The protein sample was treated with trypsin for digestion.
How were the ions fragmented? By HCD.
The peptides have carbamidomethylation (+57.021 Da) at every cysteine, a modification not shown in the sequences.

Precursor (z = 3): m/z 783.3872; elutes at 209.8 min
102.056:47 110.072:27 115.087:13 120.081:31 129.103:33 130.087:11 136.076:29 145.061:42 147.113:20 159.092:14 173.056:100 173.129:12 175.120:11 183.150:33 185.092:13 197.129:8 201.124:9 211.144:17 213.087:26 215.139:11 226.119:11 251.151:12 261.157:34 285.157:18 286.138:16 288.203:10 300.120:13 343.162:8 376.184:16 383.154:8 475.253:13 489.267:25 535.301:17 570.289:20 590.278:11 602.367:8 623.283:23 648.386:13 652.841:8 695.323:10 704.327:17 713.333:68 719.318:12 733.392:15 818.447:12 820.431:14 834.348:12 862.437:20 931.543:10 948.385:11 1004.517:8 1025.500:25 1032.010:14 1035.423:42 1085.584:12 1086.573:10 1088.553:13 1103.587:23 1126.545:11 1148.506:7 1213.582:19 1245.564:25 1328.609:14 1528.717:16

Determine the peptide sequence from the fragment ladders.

The precursor, m/z 783.3872 with charge state 3+, has neutral mass 2347.140 Da.

y ladder as read from the C-terminus, with water plus a proton (19.018) as the base:
y1 147.113: +128.095 = K
y2 261.157: +114.044 = N
y3 376.184: +115.027 = D
y4 475.253: +99.069 = V
y5 590.278: +115.025 = D
y6 719.318: +129.040 = E
y7 834.348: +115.030 = D
y8 948.385: +114.037 = N
y9 1035.423: +87.038 = S
y10 1148.506: +113.083 = L/I
y11 1245.564: +97.058 = P
y(n) 1528.717: +283.153 = residues left unassigned
End of the y ladder to MH+: 819.43 = residues left unassigned

Reading the b ions from the N-terminus, with a proton (1.007) as the start:
b(n) 173.056: +172.049 = possibly D + G (order not shown)
b(n) 286.138: +113.082 = L/I
b(n) 343.162: +57.024 = G
b(n) 570.289: +227.127 = possibly A + R, or L/I + N, or Q + V (order not shown)
b(n) 820.431: +250.142 = possibly H + L/I (order not shown)
b(n) 1004.517: +184.086 = possibly P + S (order not shown)
b(n) 1103.587: +99.070 = V

Reading, N- to C-terminus: [172.049]LG[227.127][250.142][184.086]VPLSNDEDVDNK (unresolved stretches are given as masses). L = Leu or Ile.

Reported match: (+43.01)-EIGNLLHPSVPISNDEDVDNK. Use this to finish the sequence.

172.049: (+43.01)-E, 172.048 by calculation
227.127: NL, 227.127 by calculation
250.142: LH, 250.143 by calculation
184.086: PS, 184.085 by calculation
The whole peptide comes to 2347.129 Da, against 2347.140 measured.

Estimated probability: 0.99
Interpreted peaks: immonium E = 102.056 | immonium H = 110.072 | y1-H2O = 129.103 | y1-NH3 = 130.087 | a1 = 145.061 | y1 = 147.113 | b1 = 173.056 | internal-IS-CO = 173.129 | internal-PI-CO = 183.150 | internal-PS = 185.092 | internal-VP = 197.129 | internal-IS = 201.124 | internal-PI = 211.144 | internal-LH = 251.151 | y2 = 261.157 | internal-IGN = 285.157 | b2 = 286.138 | b3 = 343.162 | y3 = 376.184 | y4 = 475.253 | b5 = 570.289 | y5 = 590.278 | y11 2+ = 623.283 | y6 = 719.318 | b7 = 820.431 | y7 = 834.348 | y8 = 948.385 | b9 = 1004.517 | y19 2+ = 1032.010 | y9 = 1035.423 | b10-H2O = 1085.584 | y20 2+ = 1088.553 | b10 = 1103.587 | y10 = 1148.506 | y11 = 1245.564 | y14 = 1528.717